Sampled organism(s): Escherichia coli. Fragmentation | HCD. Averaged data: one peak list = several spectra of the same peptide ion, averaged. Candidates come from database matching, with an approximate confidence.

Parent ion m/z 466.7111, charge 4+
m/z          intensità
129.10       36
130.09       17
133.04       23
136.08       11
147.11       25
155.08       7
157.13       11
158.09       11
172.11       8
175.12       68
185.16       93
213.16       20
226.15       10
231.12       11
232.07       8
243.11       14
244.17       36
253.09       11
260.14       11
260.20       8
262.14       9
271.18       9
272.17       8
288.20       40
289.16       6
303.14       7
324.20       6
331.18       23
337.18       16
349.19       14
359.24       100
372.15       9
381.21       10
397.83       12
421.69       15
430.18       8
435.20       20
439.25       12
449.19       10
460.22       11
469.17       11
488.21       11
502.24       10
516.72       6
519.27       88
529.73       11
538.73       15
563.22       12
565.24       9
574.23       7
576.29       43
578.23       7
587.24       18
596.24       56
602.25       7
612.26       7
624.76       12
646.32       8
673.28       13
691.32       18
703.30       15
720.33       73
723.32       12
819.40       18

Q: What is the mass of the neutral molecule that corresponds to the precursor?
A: Applying (m/z − 1.00728) × 4 yields 1862.815 Da.

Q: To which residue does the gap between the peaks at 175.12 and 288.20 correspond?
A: With a residue mass of 113.08, leucine or isoleucine (L/I) matches the gap of 113.08.

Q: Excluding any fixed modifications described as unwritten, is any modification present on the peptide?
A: Yes (carbamidomethylation on C4 and carbamidomethylation on C12).

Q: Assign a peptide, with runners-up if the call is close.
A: YRDC[+57.0215]KHDTDPGC[+57.0215]AIR
How sure: very strong
Alternatives: none

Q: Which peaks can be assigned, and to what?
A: 133.04 is immonium C(cam), 136.08 is immonium Y, 155.08 is internal PG, 158.09 is y1-NH3+, 175.12 is y1+, 232.07 is internal C[+57.0215]A, 253.09 is internal HD, 260.14 is y4++, 271.18 is y2-NH3+, 288.20 is y2+, 303.14 is b2-NH3+, 337.18 is y6++, 359.24 is y3+, 397.83 is b9+++, 421.69 is b6-H2O++, 430.18 is b10+++, 435.20 is b3+, 449.19 is b11+++, 469.17 is internal HDTD, 488.21 is b7++, 502.24 is y4-NH3+, 519.27 is y4+, 529.73 is b8-H2O++, 538.73 is b8++, 576.29 is y5+, 587.24 is b9-H2O++, 596.24 is b9++, 673.28 is b11++, 723.32 is b5+

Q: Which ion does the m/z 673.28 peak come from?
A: Peak m/z 673.28 -> b11++: the first 11 residues (YRDCKHDTDPG), charge 2+.

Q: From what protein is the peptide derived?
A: Small ribosomal subunit biogenesis GTPase RsgA (rsgA, P39286), residues 299 to 313.